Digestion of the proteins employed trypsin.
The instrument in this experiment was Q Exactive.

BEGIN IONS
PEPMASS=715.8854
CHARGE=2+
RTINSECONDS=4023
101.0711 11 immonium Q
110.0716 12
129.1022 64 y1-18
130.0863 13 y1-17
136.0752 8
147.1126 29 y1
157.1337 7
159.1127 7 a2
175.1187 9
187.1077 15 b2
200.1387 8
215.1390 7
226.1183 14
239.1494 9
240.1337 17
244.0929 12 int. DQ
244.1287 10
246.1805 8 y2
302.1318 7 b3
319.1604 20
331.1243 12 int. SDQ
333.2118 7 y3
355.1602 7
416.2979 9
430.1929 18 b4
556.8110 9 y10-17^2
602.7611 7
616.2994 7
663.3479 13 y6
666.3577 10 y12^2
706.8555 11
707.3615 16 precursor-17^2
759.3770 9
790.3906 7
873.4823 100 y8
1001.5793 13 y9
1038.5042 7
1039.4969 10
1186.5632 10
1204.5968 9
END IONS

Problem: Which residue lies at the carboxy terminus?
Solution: Lysine, symbol K.

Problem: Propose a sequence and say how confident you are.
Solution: VSDQKPLGSWSVK (prob. 99%)